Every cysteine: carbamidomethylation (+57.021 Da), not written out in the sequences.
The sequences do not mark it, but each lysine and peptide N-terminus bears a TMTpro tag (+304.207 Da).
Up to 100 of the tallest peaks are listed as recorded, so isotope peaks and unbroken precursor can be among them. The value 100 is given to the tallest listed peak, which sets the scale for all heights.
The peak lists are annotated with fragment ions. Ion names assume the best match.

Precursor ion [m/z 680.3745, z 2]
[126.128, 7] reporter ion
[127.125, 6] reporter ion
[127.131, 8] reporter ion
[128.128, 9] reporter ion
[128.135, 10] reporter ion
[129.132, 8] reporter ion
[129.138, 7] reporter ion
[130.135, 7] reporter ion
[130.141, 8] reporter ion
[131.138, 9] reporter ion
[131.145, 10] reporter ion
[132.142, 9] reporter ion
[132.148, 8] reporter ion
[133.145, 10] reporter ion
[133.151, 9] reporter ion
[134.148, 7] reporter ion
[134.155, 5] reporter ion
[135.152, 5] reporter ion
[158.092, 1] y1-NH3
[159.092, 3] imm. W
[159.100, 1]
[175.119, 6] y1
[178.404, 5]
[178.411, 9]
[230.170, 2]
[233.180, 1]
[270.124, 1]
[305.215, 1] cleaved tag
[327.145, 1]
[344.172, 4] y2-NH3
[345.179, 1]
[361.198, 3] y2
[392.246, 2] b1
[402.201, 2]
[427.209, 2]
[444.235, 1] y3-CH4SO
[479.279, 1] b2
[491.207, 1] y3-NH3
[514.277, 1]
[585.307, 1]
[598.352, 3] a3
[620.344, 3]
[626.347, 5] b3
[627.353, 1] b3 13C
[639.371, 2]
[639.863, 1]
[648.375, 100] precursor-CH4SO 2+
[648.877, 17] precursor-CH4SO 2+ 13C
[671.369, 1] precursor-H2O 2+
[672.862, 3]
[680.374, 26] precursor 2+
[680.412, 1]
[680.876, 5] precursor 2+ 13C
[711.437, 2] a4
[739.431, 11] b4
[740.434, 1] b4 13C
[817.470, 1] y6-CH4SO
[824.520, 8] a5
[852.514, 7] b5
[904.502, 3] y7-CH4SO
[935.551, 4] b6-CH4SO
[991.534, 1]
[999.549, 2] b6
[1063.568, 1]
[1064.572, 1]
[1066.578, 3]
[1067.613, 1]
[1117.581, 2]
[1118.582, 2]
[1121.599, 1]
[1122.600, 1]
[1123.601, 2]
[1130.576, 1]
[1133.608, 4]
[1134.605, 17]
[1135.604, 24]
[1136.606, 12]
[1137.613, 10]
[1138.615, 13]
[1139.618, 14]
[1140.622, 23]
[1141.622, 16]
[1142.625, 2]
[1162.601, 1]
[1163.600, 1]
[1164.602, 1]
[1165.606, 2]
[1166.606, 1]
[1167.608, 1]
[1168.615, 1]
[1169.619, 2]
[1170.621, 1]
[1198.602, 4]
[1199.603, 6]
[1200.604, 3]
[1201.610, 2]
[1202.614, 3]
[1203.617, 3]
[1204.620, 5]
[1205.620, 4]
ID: SSFLIM[+15.9949]WR, confident
Modifications: oxidation on M6
Chemical formula: C57[13C]7H99N13[15N]2O15S
Calculated mass: 1358.7341 Da
Explained intensity: 61%
Cleavages seen: 7 of 7
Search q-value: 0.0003
Protein match: Vacuolar protein-sorting-associated protein 25 (VPS25, Q9BRG1)
Position in protein: 95-102
Measured neutral mass: 1358.734 Da
Stretches of unproven order: none

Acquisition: The material is from Homo sapiens. Sample details: strain: HCT116; material: cell lysate; extract: soluble fraction after 48-58 °C heat gradient; multiplexed treatments: water control, O-acetyl-ADP-ribose, ADP-ribose, nicotinamide, NAD, AMP (1 mM each). The peptides result from digestion with trypsin. Measured on Orbitrap Fusion Lumos (HCD).